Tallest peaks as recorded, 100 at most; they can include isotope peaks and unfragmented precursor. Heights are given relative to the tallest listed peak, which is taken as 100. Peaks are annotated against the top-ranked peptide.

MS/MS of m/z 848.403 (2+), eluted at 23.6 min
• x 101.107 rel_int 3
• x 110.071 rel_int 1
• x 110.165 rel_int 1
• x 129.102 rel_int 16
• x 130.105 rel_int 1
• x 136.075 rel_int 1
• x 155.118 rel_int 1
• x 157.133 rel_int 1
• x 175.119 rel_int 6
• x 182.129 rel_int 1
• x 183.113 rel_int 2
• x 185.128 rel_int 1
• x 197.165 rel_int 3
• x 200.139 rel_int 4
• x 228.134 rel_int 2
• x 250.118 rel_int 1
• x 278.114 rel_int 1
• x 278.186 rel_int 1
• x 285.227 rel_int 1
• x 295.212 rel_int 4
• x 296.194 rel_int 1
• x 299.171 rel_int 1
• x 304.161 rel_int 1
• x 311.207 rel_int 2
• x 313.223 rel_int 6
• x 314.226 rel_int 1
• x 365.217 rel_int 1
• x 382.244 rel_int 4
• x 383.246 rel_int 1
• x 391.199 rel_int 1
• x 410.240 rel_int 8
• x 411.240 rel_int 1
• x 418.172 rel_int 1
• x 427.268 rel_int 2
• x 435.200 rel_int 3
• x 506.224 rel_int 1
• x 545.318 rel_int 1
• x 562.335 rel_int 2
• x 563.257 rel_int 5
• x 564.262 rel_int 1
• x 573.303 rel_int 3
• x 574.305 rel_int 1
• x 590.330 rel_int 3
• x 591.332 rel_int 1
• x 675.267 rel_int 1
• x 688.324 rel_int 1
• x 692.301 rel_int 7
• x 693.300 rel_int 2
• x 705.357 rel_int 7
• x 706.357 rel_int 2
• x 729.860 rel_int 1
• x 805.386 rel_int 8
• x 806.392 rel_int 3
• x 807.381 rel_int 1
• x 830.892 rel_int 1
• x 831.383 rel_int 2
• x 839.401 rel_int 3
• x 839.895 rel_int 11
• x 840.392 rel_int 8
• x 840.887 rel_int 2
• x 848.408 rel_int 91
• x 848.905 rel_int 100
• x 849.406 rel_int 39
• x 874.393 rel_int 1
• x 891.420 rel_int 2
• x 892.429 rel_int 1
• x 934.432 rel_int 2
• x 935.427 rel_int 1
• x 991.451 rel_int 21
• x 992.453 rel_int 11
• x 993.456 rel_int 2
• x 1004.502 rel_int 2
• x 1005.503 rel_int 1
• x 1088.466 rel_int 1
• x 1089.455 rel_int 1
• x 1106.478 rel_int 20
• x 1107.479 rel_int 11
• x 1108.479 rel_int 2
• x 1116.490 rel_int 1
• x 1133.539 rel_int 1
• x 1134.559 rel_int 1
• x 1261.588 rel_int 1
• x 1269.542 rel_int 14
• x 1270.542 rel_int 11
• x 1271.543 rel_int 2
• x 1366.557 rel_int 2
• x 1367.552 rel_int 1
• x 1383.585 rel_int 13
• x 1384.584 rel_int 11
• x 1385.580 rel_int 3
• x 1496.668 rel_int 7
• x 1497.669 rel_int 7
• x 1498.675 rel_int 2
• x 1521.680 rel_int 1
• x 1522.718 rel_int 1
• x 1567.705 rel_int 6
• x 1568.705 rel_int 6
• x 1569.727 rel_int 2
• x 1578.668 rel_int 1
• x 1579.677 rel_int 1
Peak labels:
848.905  p++ iso1
848.408  p++
849.406  p++ iso2
991.451  y8
1106.478  y9
1269.542  y10
1383.585  y11
1107.479  y9 iso1
839.895  p-NH3++
1270.542  y10 iso1
1384.584  y11 iso1
992.453  y8 iso1
840.392  p-NH3++ iso1
410.240  b4-NH3
805.386  y6
1496.668  y12
1497.669  y12 iso1
692.301  y5
705.357  b6
1568.705  y13 iso1
313.223  b3
1567.705  y13
175.119  y1
563.257  y4
200.139  b2
295.212  b3-H2O
839.401  p-H2O++
1385.580  y11 iso2
590.330  b5
573.303  b5-NH3
101.107  a1
435.200  y3
806.392  y6 iso1
228.134  internal-LN
840.887  p-NH3++ iso2
1271.543  y10 iso2
706.357  b6 iso1
993.456  y8 iso2
1108.479  y9 iso2
934.432  y7
1498.675  y12 iso2
183.113  b2-NH3
891.420  b8
693.300  y5 iso1
1004.502  b9
1366.557  y11-NH3
562.335  a5
427.268  b4
182.129  b2-H2O
411.240  b4-NH3 iso1
1133.539  b10
1367.552  y11-NH3 iso1
1005.503  b9 iso1
304.161  y2
299.171  internal-ALN
688.324  b6-NH3
564.262  y4 iso1
1089.455  y9-NH3
285.227  a3
935.427  y7 iso1
296.194  b3-NH3
157.133  internal-AL-CO
314.226  b3 iso1
591.332  b5 iso1
391.199  internal-LNY
892.429  b8 iso1
574.305  b5-NH3 iso1
136.075  Y immonium
250.118  internal-NY-CO
185.128  internal-AL
506.224  internal-LNYD
1088.466  y9-H2O
418.172  y3-NH3
1521.680  b13
278.114  internal-NY
874.393  b8-NH3
Candidates, best first: {"KALNYDGEIEQMER": 0.99}
Modifications: none
Matched intensity: 92%
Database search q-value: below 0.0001
Organism: Akkermansia muciniphila
Residues whose order the peaks leave open: none

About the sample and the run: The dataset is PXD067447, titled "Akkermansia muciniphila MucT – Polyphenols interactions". This one is from Akkermansia muciniphila ATCC BAA-835. Experimental condition: strain: MucT (ATCC BAA-835); material: cells; medium: basal medium; treatment: vehicle control; time: 21 h. Proteolysis: trypsin. Acquisition: HCD on Orbitrap Exploris 480.